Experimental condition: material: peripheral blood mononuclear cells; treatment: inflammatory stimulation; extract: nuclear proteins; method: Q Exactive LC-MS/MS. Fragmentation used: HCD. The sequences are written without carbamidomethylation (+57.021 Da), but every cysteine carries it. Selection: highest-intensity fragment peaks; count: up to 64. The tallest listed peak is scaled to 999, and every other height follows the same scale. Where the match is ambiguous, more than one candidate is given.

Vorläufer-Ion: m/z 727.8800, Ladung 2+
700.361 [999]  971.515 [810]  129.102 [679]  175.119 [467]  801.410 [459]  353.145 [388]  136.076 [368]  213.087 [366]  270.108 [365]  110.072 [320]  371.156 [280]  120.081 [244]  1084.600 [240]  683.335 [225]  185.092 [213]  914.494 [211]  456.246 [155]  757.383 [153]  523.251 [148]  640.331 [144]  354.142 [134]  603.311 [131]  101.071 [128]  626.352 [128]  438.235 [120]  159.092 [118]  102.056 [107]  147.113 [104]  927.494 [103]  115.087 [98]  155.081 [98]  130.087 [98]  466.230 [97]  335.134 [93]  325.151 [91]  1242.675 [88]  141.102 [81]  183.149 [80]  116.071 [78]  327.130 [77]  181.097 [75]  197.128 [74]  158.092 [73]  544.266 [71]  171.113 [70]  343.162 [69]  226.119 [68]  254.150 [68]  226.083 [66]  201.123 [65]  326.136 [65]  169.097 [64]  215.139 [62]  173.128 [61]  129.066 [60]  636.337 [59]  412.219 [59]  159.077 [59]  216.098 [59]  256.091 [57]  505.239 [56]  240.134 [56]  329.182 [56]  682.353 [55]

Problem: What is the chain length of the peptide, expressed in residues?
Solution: Residues: 14.

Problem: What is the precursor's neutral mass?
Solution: A neutral mass of 1453.745 Da follows from (m/z − 1.00728) × 2.

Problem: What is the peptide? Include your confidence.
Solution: PDGTLGLTPPTTER (prob. 0.99)

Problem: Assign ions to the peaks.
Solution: 102.056 is Imm-E, 158.092 is y1-NH3, 159.077 is int. GT, 171.113 is int. LG, 175.119 is y1, 185.092 is a2, 197.128 is int. TL-H2O, 213.087 is b2, 215.139 is int. TL, 270.108 is b3, 329.182 is int. GTLG, 343.162 is a4, 353.145 is b4-H2O, 371.156 is b4, 466.230 is b5-H2O, 523.251 is b6-H2O, 603.311 is y5, 636.337 is b7-H2O, 682.353 is y6-H2O, 683.335 is y6-NH3, 700.361 is y6, 801.410 is y7, 914.494 is y8, 971.515 is y9, 1084.600 is y10, 1242.675 is y12

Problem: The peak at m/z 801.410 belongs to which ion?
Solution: The ion at m/z 801.410 is y7, corresponding to the last 7 residues (TPPTTER), charge 1+.

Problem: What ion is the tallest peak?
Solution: m/z 700.361, ion y6, the last 6 residues (PPTTER), charge 1+.

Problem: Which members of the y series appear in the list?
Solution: y1, y5, y6, y7, y8, y9, y10 and y12.

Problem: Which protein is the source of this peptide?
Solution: Non-POU domain-containing octamer-binding protein (NONO, Q15233), residues 421 to 434.